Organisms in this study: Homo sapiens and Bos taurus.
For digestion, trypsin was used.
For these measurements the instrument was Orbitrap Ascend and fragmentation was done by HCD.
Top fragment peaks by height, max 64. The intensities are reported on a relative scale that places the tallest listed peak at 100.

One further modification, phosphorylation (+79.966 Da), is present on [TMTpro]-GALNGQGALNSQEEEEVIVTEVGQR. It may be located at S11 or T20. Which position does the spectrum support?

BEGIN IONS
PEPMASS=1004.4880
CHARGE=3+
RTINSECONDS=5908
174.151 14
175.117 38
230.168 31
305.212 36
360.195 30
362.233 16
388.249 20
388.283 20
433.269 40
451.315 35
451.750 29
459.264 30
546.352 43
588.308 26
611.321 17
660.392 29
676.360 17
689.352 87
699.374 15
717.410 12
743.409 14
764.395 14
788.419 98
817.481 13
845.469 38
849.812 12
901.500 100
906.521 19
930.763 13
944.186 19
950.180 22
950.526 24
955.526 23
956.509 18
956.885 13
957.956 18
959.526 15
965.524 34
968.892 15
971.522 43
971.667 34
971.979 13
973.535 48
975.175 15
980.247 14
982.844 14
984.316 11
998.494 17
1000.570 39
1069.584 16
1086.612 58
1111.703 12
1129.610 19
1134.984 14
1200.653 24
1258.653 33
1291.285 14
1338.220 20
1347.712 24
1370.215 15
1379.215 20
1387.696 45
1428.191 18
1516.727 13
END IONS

The site is S11, that is, [TMTpro]-GALNGQGALNS[Phospho]QEEEEVIVTEVGQR. Ion evidence (y6 at 689.352, y7 at 788.419 and y8 at 901.500) fits S11, not T20.

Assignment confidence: near certain
Peak identities: {"y8": 901.500, "y7": 788.419, "y6": 689.352, "b9": 1086.612, "b8": 973.535, "y12": 1387.696, "b3": 546.352, "b2": 433.269, "y9": 1000.570, "y1": 175.117, "b6": 845.469, "whole tag": 305.212, "y11": 1258.653, "y4": 459.264, "y3": 360.195, "b4": 660.392, "y5": 588.308, "b10": 1200.653, "b8-18": 955.526, "y10": 1129.610, "b8-17": 956.509, "b9-17": 1069.584, "b1": 362.233, "a6": 817.481, "y13": 1516.727, "b5": 717.410}